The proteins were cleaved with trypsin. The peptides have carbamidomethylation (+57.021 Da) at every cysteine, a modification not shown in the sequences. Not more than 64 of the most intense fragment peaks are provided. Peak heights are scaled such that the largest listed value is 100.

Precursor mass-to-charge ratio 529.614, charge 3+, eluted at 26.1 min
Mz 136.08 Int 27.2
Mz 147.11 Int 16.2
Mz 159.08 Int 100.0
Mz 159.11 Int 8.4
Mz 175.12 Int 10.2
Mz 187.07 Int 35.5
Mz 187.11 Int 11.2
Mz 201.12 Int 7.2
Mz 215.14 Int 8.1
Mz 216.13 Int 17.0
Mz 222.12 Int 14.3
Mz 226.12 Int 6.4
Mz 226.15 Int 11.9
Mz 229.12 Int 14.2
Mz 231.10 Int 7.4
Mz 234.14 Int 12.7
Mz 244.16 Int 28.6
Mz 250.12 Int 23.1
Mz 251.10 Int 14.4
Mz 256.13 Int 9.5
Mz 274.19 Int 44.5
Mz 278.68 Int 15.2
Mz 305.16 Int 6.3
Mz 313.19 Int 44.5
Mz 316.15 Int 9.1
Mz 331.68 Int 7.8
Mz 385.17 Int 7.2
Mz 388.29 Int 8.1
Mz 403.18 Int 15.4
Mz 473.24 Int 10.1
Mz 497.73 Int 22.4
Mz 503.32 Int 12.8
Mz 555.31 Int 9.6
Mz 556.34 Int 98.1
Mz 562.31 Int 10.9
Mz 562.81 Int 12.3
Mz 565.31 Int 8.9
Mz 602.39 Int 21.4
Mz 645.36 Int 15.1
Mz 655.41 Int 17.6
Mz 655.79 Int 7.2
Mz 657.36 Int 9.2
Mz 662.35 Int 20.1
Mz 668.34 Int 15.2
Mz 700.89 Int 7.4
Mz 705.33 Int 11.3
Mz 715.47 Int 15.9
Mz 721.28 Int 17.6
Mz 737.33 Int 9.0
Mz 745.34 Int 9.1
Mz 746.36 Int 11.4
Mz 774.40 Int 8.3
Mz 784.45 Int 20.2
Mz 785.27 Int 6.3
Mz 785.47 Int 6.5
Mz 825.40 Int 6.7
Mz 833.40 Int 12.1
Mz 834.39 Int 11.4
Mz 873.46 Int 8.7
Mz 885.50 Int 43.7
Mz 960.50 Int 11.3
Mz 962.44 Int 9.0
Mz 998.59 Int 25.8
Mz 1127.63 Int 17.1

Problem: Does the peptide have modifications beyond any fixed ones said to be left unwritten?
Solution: No, nothing to report.

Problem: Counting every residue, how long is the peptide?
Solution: 15 residues.

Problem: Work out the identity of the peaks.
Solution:
147.11 → y1
159.08 → a2
159.11 → int. SV-28
187.07 → b2
187.11 → int. SV
201.12 → int. VE-28
215.14 → int. LT
216.13 → int. SK
226.15 → y2-18
229.12 → int. VE
231.10 → int. TE
244.16 → y2
278.68 → y5^2+
313.19 → int. PSK
316.15 → int. SVE
403.18 → int. SSVE
555.31 → y10-18^2+
556.34 → y5
655.41 → y6
700.89 → y13^2+
784.45 → y7
885.50 → y8
998.59 → y9
1127.63 → y10

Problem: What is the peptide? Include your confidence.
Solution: DASSVELTEVPSKPK
Reliability: 0.99

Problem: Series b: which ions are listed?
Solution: b2.